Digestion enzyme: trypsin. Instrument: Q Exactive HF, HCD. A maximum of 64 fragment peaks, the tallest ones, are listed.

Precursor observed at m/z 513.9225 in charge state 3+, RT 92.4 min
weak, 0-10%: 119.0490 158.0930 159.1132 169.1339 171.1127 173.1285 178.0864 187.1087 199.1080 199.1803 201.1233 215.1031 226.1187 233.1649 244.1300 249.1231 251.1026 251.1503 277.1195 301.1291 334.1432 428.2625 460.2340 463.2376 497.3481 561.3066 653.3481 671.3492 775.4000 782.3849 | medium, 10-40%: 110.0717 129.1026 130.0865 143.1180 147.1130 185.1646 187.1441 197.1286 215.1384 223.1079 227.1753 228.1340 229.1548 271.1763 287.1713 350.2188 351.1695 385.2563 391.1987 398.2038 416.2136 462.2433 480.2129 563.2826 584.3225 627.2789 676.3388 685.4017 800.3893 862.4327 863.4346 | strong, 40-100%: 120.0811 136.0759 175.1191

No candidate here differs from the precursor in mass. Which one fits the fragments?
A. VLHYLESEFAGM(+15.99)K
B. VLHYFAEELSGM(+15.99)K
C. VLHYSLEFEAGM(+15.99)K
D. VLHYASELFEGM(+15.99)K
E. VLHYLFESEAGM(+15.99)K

D
Matching the b and y ions to the spectrum gives 3 for A, 3 for B, 3 for C, 8 for D and 3 for E.

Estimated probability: 99%
Peak assignments:
147.11  y1
351.17  y3
480.21  y4
627.28  y5
350.22  b3
584.32  b5
671.35  b6
800.39  b7
129.10  y1-H2O
130.09  y1-NH3
277.12  y2-NH3
287.17  y3-CH4SO
334.14  y3-NH3
416.21  y4-CH4SO
563.28  y5-CH4SO
653.35  b6-H2O
782.38  b7-H2O
185.16  a2
251.15  internal LH
301.13  internal HY
110.07  immonium H
120.08  immonium F
136.08  immonium Y